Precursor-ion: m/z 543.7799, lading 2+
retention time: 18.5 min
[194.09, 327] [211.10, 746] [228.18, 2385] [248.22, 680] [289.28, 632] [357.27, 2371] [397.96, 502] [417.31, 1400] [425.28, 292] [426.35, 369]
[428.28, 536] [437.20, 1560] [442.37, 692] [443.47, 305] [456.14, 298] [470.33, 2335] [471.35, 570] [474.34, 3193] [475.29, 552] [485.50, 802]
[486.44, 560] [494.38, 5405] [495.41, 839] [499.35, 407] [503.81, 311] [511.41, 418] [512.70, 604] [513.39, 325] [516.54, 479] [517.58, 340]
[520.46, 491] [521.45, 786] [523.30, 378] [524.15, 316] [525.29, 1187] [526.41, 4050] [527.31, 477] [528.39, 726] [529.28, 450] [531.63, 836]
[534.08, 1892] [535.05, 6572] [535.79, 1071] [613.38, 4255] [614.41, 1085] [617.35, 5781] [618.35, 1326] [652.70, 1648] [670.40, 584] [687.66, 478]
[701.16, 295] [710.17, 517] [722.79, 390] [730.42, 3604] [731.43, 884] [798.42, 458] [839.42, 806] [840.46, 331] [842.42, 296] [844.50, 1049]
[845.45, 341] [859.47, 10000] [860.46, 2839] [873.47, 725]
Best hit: VQEIAEQNR - secure
Modified residues: none
Chemical formula: C44H75N15O17
Calculated monoisotopic mass: 1085.5465 Da
Cleavages seen: 6 of 8
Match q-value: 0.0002
Order taken from the database: A5-E6, N8-R9
Marked peaks: {"b2-NH3": 211.10, "b2": 228.18, "y2": 289.28, "b3": 357.27, "y3": 417.31, "b4": 470.33, "b4 13C": 471.35, "y8-H2O++": 485.50, "y8++": 494.38, "a5": 513.39, "b5-H2O": 523.30, "y4-H2O": 528.39, "p-H2O++": 535.05, "y5": 617.35, "y5 13C": 618.35, "b6": 670.40, "y6": 730.42, "y6 13C": 731.43, "b7": 798.42, "y7-NH3": 842.42, "y7": 859.47, "y7 13C": 860.46}

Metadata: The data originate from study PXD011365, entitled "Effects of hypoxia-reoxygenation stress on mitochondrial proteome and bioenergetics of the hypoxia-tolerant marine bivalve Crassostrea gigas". Organism of origin: Magallana gigas. Sample conditions: material: gill mitochondria; extract: phosphoprotein-enriched mitochondrial proteins. Proteolysis was carried out with trypsin. Fragmentation: CID. Fragment m/z values are accurate only to about 0.5.